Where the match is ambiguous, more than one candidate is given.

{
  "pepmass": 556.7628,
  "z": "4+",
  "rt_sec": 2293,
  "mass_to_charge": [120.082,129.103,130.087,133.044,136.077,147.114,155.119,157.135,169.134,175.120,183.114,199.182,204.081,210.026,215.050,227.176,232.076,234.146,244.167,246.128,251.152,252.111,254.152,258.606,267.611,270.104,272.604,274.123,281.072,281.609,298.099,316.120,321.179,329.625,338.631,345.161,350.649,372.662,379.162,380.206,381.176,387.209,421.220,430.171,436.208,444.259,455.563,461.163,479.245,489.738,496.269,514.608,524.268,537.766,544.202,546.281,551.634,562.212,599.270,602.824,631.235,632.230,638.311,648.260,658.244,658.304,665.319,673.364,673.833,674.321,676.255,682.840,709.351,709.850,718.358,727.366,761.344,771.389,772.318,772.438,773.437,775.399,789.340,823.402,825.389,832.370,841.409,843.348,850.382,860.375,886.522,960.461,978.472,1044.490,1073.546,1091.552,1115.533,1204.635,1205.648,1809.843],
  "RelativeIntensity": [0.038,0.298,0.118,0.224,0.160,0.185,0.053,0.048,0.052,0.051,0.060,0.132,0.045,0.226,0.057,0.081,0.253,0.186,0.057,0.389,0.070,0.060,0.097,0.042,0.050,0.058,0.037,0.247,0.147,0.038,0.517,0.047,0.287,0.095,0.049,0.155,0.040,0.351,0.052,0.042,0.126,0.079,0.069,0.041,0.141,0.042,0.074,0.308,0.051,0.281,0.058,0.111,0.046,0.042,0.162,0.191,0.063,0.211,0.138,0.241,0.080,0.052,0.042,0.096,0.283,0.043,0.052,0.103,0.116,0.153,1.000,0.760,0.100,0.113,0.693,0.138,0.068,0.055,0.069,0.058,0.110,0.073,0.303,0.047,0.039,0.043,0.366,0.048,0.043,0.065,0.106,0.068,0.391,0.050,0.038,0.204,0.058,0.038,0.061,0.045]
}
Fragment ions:
y(1)+: 147.114
y(2)+: 234.146
y(3)+: 321.179
y(4)+: 436.208
y(5)+: 599.270
y(6)+: 727.366
y(7)+: 841.409
y(8)+: 978.472
y(8)++: 489.738
y(9)+: 1091.552
y(9)++: 546.281
y(10)+: 1204.635
y(10)++: 602.824
y(11)++: 682.840
y(11)+++: 455.563
y(12)++: 718.358
y(12)+++: 479.245
b(2)+: 298.099
b(3)+: 461.163
b(4)+: 562.212
b(4)++: 281.609
b(5)+: 676.255
b(5)++: 338.631
b(6)+: 789.340
b(7)+: 860.375
y(1)-H2O+: 129.103
y(1)-NH3+: 130.087
y(6)-H2O+: 709.351
y(7)-H2O+: 823.402
y(8)-H2O+: 960.461
y(9)-H2O+: 1073.546
y(9)-NH3++: 537.766
y(11)-H2O++: 673.833
y(11)-NH3++: 674.321
y(12)-NH3++: 709.850
b(4)-H2O+: 544.202
b(4)-H2O++: 272.604
b(5)-H2O+: 658.244
b(5)-H2O++: 329.625
b(6)-NH3+: 772.318
b(7)-NH3+: 843.348
a(1)+: 133.044
a(2)+: 270.104
a(5)+: 648.260
a(6)+: 761.344
LL-CO internal: 199.182
AC[Carbamidomethyl]-CO internal: 204.081
LL internal: 227.176
AC[Carbamidomethyl] internal: 232.076
C[Carbamidomethyl]L-CO internal: 246.128
LH internal: 251.152
HN internal: 252.111
C[Carbamidomethyl]L internal: 274.123
IAC[Carbamidomethyl] internal: 345.161
YTN internal: 379.162
HNK internal: 380.206
C[Carbamidomethyl]LL internal: 387.209
C[Carbamidomethyl]LLH internal: 524.268
immonium Y: 136.077
Suggested sequence: C[Carbamidomethyl]HYTNIAC[Carbamidomethyl]LLHNKYDSSK [firm, 99%]
Modifications: carbamidomethylation on C1 and carbamidomethylation on C8
Precursor error: +0.9 ppm
Protein match: Lysosomal aspartic protease (LOC113500335, A0A7E5W890)
Species: Trichoplusia ni

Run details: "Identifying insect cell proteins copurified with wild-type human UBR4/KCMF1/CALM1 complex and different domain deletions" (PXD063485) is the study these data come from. The sample was sourced from Trichoplusia ni. Digestion was done with trypsin. Note that the data were acquired on Orbitrap Exploris 480 with HCD fragmentation.